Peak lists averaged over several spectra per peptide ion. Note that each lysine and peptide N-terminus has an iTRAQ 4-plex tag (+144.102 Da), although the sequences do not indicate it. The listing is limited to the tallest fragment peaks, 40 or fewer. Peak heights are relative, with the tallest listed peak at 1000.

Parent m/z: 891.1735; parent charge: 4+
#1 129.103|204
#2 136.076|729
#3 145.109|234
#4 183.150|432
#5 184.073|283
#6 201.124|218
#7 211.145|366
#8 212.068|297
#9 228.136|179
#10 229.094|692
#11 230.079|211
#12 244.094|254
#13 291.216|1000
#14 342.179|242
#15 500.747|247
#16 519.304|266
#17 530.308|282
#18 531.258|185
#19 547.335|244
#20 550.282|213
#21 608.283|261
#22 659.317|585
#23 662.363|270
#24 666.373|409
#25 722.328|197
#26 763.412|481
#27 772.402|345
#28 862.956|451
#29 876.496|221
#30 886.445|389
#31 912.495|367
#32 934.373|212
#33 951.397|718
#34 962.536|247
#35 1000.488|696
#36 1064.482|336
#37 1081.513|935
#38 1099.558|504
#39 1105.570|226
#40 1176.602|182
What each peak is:
136.08	immonium Y
145.11	tag ion
291.22	y(1)
342.18	int INN
530.31	y(3)-NH3
547.34	y(3)
608.28	b(4)
662.36	y(4)
722.33	b(5)
763.41	y(5)
876.50	y(6)
934.37	b(7)-NH3
951.40	b(7)
1064.48	b(8)
1105.57	y(8)
1176.60	y(9)
Peptide: YANDNNDINNNYNNSLFIQANDLTDQQK (good)
Formula: C145[13C]6H229N43[15N]2O55 | Monoisotopic mass: 3560.6648 Da | Matched intensity: 39% | Backbone bonds with an ion: 11 of 27 | Order taken from the database: Y1-D4, N6-D7, N9-Q19, N21-D22

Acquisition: Sample species: Plasmodium falciparum. Ions fragmented via HCD.